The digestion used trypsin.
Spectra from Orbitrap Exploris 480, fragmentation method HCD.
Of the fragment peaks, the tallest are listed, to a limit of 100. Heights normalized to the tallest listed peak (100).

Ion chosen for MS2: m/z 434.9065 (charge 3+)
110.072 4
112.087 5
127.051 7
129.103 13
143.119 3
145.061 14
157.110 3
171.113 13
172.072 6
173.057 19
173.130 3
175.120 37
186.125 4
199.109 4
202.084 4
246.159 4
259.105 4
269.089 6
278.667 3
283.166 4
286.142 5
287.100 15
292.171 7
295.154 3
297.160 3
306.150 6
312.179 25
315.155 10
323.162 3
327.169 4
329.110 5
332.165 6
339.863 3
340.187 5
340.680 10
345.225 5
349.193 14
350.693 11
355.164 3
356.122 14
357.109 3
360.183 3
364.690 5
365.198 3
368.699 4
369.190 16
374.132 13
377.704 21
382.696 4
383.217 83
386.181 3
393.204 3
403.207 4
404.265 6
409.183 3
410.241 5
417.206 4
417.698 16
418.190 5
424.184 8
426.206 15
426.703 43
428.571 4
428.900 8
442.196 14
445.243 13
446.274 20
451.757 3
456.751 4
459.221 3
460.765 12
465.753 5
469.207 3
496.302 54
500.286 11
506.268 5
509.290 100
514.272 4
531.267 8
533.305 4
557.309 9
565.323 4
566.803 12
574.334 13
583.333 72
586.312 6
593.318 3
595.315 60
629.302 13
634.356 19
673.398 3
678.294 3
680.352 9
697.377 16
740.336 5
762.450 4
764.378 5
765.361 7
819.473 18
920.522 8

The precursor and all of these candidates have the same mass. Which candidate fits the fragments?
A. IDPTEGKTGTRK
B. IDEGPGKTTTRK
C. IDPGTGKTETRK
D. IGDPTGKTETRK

The answer is D, IGDPTGKTETRK. b and y ions that find a matching peak: 2 for A, 2 for B, 9 for C and 13 for D.

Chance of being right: 99%
Peak labels: {"404.265": "y3", "533.305": "y4", "634.356": "y5", "762.450": "y6", "819.473": "y7", "410.241": "y7++", "920.522": "y8", "460.765": "y8++", "509.290": "y9++", "339.863": "y9+++", "566.803": "y10++", "595.315": "y11++", "171.113": "b2", "286.142": "b3", "129.103": "y1-H2O", "451.757": "y8-H2O++", "500.286": "y9-H2O++", "586.312": "y11-H2O++", "143.119": "a2", "428.900": "parent-H2O+++", "112.087": "immonium R-NH3"}